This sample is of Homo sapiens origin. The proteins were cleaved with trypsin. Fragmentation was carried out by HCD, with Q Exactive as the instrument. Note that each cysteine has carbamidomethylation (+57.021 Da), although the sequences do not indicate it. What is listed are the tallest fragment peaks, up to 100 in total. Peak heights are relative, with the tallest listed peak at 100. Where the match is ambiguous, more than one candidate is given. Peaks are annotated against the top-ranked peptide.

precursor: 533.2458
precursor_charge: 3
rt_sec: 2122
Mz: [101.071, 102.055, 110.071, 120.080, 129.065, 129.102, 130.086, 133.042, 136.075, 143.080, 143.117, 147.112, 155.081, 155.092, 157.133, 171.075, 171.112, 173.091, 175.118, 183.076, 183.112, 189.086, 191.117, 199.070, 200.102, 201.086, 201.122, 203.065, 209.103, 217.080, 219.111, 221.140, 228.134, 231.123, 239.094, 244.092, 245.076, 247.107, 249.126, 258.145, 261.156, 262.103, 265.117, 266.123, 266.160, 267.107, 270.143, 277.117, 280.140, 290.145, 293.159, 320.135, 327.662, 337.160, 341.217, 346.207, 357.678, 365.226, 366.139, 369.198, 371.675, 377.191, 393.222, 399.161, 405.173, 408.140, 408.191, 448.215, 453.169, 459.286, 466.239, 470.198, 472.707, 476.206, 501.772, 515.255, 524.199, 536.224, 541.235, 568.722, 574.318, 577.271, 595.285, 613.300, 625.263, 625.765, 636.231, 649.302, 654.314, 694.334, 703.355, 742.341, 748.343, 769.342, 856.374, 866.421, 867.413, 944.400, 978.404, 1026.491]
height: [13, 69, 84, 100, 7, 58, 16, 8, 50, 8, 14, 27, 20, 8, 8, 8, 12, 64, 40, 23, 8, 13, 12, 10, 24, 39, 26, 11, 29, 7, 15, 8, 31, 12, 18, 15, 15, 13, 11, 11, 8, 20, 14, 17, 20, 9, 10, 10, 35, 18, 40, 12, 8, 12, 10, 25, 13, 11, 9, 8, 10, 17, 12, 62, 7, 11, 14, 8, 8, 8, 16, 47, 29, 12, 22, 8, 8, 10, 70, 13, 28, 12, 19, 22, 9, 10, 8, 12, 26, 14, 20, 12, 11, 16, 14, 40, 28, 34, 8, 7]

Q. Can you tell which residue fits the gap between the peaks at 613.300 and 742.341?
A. The spacing comes out at 129.041. That corresponds to glutamate (E), residue mass 129.043.

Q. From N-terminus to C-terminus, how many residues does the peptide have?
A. 14 residues in total.

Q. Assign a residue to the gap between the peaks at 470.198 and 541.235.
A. gap=71.037; residue=alanine (A); residue mass=71.037

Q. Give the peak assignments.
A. y2 262.103; y3 399.161; y4 470.198; y5 541.235; y6 654.314; y6++ 327.662; y7 769.342; y8 856.374; b2 266.160; b4 466.239; b5 613.300; b6 742.341; b6++ 371.675; b8 944.400; b8++ 472.707; y2-H2O 244.092; y2-NH3 245.076; y4-NH3 453.169; y5-NH3 524.199; b3-H2O 377.191; b5-H2O 595.285; internal-AAH 280.140; internal-AHQ 337.160; internal-LAAH 393.222; Imm-Q 101.071; Imm-E 102.055; Imm-H 110.071; Imm-F 120.080

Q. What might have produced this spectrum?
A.
  KHEAFESDLAAHQD - 99%

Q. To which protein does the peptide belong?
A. Alpha-actinin-1 (ACTN1, P12814), residues 436 to 449 (not unique: other genes encoding it, 2).

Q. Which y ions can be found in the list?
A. y2, y3, y4, y5, y6, y7 and y8.